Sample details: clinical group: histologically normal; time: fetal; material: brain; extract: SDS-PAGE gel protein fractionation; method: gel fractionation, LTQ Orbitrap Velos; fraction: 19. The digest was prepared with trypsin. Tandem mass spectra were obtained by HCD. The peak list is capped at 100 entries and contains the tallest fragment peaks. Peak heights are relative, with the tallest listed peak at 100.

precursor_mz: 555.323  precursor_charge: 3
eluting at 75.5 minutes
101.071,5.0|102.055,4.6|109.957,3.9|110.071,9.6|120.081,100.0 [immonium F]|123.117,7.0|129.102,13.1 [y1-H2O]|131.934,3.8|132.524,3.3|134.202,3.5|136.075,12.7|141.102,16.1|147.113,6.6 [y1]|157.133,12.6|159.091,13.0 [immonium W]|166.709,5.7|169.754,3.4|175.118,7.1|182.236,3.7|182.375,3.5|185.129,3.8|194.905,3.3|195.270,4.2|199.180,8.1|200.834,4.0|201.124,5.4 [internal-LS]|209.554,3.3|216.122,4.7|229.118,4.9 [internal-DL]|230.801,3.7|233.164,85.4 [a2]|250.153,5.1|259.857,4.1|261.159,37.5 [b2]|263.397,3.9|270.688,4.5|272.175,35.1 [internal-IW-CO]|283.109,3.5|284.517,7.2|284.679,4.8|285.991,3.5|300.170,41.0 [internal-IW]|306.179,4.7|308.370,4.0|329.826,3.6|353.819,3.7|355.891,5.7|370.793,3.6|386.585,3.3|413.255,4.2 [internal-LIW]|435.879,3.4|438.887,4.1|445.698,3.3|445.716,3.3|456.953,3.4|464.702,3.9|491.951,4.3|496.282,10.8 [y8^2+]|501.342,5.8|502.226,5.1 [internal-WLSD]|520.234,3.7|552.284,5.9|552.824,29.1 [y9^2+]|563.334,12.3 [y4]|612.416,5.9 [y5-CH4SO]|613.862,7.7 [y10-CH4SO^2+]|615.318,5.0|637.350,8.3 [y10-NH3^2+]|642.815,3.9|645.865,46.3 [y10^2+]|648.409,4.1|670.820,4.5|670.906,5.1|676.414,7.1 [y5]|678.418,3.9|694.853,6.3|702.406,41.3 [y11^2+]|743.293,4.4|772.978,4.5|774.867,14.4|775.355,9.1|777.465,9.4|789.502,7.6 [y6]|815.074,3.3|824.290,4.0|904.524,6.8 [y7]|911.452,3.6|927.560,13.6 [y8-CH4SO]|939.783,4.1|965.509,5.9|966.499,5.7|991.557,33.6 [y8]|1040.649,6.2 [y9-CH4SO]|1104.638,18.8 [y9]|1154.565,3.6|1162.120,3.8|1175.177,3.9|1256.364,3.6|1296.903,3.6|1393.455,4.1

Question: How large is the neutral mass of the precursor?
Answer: The expression (m/z − 1.00728) × 3 evaluates to 1662.947 Da.

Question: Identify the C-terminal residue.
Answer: Lysine, K.

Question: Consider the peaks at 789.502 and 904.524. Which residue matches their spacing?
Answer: Spacing 115.022 -> aspartate (D), residue mass 115.027.

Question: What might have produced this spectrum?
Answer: FLIWLSDLLLM(+15.99)RK (0.99)